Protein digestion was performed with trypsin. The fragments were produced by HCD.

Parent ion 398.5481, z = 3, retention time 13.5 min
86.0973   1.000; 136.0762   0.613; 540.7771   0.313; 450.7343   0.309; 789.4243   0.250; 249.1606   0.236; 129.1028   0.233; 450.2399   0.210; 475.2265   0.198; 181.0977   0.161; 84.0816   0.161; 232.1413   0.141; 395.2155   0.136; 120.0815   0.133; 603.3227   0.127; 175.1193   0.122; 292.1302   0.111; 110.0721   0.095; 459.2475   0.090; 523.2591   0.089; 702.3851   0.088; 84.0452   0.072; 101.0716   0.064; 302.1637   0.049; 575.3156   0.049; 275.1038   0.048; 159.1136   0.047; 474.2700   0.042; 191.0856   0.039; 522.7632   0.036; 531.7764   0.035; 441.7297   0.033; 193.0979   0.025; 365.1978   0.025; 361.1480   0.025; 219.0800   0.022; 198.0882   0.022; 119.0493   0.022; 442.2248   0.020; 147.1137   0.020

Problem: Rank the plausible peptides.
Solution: {"IYQSVKNEGR": "high, 99%"}

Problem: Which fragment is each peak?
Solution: 86.0973 = imm L/I; 136.0762 = imm Y; 540.7771 = y_9++; 450.7343 = y_8-NH3++; 789.4243 = y_7; 249.1606 = a_2; 450.2399 = y_8-H2O++; 475.2265 = y_4; 181.0977 = y_3++; 84.0816 = imm K-NH3; 232.1413 = y_2; 395.2155 = y_7++; 603.3227 = y_5; 175.1193 = y_1; 292.1302 = internal YQ; 459.2475 = y_8++; 702.3851 = y_6; 84.0452 = imm E-H2O; 101.0716 = imm Q; 302.1637 = y_5++; 531.7764 = y_9-H2O++

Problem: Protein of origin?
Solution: Helicase-like transcription factor (HLTF, Q14527), residues 677 to 686.